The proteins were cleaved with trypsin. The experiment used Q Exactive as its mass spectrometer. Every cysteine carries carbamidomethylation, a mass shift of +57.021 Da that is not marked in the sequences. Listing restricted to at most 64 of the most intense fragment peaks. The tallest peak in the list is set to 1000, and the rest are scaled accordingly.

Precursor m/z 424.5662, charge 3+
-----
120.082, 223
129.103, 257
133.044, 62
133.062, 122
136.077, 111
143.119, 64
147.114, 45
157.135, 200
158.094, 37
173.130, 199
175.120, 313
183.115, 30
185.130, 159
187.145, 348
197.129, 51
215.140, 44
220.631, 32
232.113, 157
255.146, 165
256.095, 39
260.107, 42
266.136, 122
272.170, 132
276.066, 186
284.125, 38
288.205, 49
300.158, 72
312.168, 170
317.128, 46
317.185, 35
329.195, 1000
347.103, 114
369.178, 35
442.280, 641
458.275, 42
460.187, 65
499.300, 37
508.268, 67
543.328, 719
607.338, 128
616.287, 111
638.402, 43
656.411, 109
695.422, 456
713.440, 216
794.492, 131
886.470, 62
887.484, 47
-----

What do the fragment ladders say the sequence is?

The precursor has m/z 424.5662 and charge 3+, which gives a neutral mass of 1270.677 Da.

Starting from water plus a proton (19.018), the y series reads from the C-terminus:
y1 175.120: +156.102 = R
y2 272.170: +97.050 = P
y3 329.195: +57.025 = G
y4 442.280: +113.085 = L/I
y5 543.328: +101.048 = T
y6 656.411: +113.083 = L/I
y7 713.440: +57.029 = G
MH+ exceeds the last y ion by 558.24, corresponding to an unresolved gap

b-ion series, N-terminus onward, starting at 1.007 (a proton):
b2 185.130: +184.123 = possibly A + L/I (order not shown)
b3 300.158: +115.028 = D
b4 460.187: +160.029 = C(+57.02)
b 616.287: +156.100 = possibly R, or G + V (order not shown)

The complement of y 713.440 lies 99.06 from b 460.187: V

Partial sequence: [gap 184.123]DCVGLTLGPR. I and L are not distinguished.

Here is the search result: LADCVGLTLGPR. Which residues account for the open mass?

The gap of 184.123 is LA, calculated 184.121.
Total: 1270.670 Da calculated, 1270.677 Da from the precursor.

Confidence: secure
Peak assignments:
- C(cam) immonium, 133.044
- a2, 157.135
- y1-NH3, 158.094
- y1, 175.120
- b2, 185.130
- LT-CO internal, 187.145
- LT-H2O internal, 197.129
- LT internal, 215.140
- CV-CO internal, 232.113
- y2-NH3, 255.146
- CV internal, 260.107
- y2, 272.170
- DC internal, 276.066
- b3, 300.158
- y3-NH3, 312.168
- CVG internal, 317.128
- y3, 329.195
- ADC internal, 347.103
- y4, 442.280
- b4, 460.187
- y5, 543.328
- b6, 616.287
- y6-H2O, 638.402
- y6, 656.411
- y7-H2O, 695.422
- y7, 713.440
- y8-H2O, 794.492